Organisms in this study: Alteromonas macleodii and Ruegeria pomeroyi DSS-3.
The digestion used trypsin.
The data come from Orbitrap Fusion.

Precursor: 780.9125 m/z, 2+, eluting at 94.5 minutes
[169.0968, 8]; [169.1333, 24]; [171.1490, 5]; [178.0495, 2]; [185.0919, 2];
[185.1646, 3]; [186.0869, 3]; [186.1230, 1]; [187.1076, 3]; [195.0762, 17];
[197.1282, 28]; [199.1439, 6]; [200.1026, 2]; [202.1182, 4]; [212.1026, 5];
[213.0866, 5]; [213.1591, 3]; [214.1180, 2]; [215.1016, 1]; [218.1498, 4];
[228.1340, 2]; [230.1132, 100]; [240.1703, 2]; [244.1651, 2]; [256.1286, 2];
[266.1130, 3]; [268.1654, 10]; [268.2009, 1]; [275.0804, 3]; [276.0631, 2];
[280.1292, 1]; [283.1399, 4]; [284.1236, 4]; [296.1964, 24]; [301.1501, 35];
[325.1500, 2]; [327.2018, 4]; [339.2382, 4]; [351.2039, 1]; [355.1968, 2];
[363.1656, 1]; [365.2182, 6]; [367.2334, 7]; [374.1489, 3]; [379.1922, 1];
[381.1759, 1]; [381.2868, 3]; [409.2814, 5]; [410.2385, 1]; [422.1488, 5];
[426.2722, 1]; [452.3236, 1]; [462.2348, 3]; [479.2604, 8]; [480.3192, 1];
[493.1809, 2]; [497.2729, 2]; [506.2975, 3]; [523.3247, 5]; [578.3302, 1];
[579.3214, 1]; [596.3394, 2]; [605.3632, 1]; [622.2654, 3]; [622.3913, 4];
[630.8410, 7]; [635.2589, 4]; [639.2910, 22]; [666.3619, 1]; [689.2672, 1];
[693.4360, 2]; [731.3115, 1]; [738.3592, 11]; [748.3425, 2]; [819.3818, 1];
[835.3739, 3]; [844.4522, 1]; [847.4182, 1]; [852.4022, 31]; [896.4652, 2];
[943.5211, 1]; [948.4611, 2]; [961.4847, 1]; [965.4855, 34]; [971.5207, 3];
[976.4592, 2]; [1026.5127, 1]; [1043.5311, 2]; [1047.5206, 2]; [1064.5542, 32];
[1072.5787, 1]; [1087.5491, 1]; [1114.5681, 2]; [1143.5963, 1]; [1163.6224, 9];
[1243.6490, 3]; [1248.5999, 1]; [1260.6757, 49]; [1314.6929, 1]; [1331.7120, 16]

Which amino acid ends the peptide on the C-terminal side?
Lysine, symbol K.

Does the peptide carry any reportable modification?
Yes, report carbamidomethylation on C10.

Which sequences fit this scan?
TQAPVVINVC(cam)NFAK (confidence 0.99)

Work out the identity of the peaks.
y2 +AK (218.1498), y3 +F (365.2182), y4 +N (479.2604), y5 +C(cam) (639.2910), y6 +V (738.3592), y7 +N (852.4022), y8 +I (965.4855), y9 +V (1064.5542), y10 +V (1163.6224), y11 +P (1260.6757), y11++ (630.8410), y12 +A (1331.7120), y12++ (666.3619), b2 +TQ (230.1132), b3 +A (301.1501), b5 +PV (497.2729), b6 +V (596.3394), y4-NH3 (462.2348), y5-NH3 (622.2654), y7-NH3 (835.3739), y8-NH3 (948.4611), y9-NH3 (1047.5206), y11-NH3 (1243.6490), y12-NH3 (1314.6929), b2-H2O (212.1026), b2-NH3 (213.0866), b3-H2O (283.1399), b3-NH3 (284.1236), b4-NH3 (381.1759), b6-H2O (578.3302), a2 (202.1182), internal AP (169.0968), internal PV-CO (169.1333), internal VV-CO (171.1490), internal VI-CO (185.1646), internal NV-CO (186.1230), internal PV (197.1282), internal VV (199.1439), internal QA (200.1026), internal VI (213.1591), internal NV (214.1180), internal IN (228.1340), internal APV (268.1654), internal C(cam)N (275.0804), internal PVV (296.1964), internal VIN (327.2018), internal APVV (367.2334), internal NVC(cam) (374.1489), internal PVVI (409.2814), internal C(cam)NF (422.1488), internal VVIN (426.2722), internal PVVIN (523.3247), internal PVVINV (622.3913)

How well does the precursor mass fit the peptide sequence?
Calculated m/z: 780.9138; error: -1.6 ppm.

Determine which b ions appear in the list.
b2, b3, b5 and b6.